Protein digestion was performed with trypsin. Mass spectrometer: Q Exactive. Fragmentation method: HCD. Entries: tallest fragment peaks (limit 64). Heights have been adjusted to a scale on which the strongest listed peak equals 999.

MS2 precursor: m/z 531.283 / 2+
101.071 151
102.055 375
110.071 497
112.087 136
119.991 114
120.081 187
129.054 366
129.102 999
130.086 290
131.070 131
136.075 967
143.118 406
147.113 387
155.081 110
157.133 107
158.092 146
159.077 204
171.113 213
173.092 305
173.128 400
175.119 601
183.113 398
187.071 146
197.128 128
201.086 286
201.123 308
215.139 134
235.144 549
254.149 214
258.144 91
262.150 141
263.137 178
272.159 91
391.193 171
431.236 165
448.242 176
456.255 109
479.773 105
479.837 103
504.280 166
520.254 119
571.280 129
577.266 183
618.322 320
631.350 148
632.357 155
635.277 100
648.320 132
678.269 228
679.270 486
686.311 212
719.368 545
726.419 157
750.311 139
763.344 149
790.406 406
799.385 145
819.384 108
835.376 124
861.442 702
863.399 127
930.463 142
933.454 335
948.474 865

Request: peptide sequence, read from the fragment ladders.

The precursor, m/z 531.283 with charge state 2+, has neutral mass 1060.551 Da.

y ladder (C-terminus first), start = water + proton (19.018):
y1 175.119: +156.101 = R
y3 391.193: +216.074 = a mass that would fit C + L/I, or D + T, or E + S
y4 504.280: +113.087 = L/I
y5 618.322: +114.042 = N
y6 719.368: +101.046 = T
y7 790.406: +71.038 = A
y8 861.442: +71.036 = A
y9 948.474: +87.032 = S
From the last y ion to the intact peptide (MH+): 113.08 = L/I

In the b series, reading runs from the N-terminus and begins at a proton (1.007):
b2 201.123: +200.116 = a mass that would fit L/I + S, or T + V
b3 272.159: +71.036 = A

Sequence with mass gaps: LSAATNL<216.074>R. Read L as L or I.

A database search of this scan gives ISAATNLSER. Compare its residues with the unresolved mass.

SE accounts for the 216.074 gap (calc. 216.075).
Calculated mass 1060.551 Da; observed 1060.551 Da.

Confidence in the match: 99%
Peaks accounted for: imm(E) (102.055), imm(R-NH3) (112.087), y1-NH3 (158.092), a2 (173.128), y1 (175.119), b2-H2O (183.113), b2 (201.123), b3-H2O (254.149), b3 (272.159), y3 (391.193), y4 (504.280), y5 (618.322), y6 (719.368), y7 (790.406), y8 (861.442), y9-H2O (930.463), y9 (948.474)